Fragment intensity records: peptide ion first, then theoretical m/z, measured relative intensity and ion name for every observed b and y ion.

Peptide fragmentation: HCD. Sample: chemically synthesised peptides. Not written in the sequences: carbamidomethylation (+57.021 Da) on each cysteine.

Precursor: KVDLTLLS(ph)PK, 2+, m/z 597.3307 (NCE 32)
147.11|23 = y1
228.17|26 = b2
244.17|87 = y2
343.20|23 = b3
411.16|26 = y3
456.28|13 = b4
524.25|8 = y4
557.33|18 = b5
637.33|13 = y5
670.41|13 = b6
738.38|31 = y6
783.50|10 = b7
851.46|33 = y7
966.49|100 = y8
1047.55|5 = b9
1065.56|44 = y9

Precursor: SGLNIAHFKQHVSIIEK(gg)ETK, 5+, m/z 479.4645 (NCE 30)
145.06|69 = b2
147.11|69 = y1
248.16|85 = y2
258.14|29 = b3
372.19|32 = b4
377.20|37 = y3
431.24|8 = y6++
444.91|8 = b12+++
473.92|19 = b13+++
485.27|18 = b5
511.62|10 = b14+++
531.30|11 = y8++
548.80|9 = b10++
549.31|20 = b15+++
580.83|22 = y9++
592.32|13 = b16+++
613.34|20 = y14+++
617.33|29 = b11++
619.34|70 = y4
637.01|41 = y15+++
649.36|16 = y10++
666.86|22 = b12++
674.71|52 = y16+++
693.37|9 = b7
710.38|35 = b13++
712.72|100 = y17+++
713.39|54 = y11++
748.38|71 = y5
766.92|40 = b14++
823.46|19 = b15++
850.97|14 = y13++
861.47|38 = y6
919.50|20 = y14++
955.02|18 = y15++
1061.58|40 = y8

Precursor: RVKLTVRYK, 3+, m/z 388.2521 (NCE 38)
147.11|8 = y1
192.64|2 = b3++
249.18|18 = b4++
256.18|45 = b2
283.18|2 = y4++
310.18|14 = y2
333.70|2 = y5++
349.24|1 = b6++
384.27|100 = b3
427.29|6 = b7++
466.28|22 = y3
497.36|4 = b4
508.82|3 = b8++
565.35|47 = y4
598.40|2 = b5
666.39|79 = y5
697.47|5 = b6
779.48|16 = y6

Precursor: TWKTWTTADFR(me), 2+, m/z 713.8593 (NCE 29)
189.13|3 = y1
288.13|43 = b2
336.20|80 = y2
416.23|13 = b3
451.23|3 = y3
517.28|24 = b4
570.30|55 = y9++
623.31|16 = y5
663.34|11 = y10++
703.36|3 = b5
724.36|41 = y6
804.40|11 = b6
910.44|62 = y7
1011.49|100 = y8
1091.52|15 = b9
1139.58|31 = y9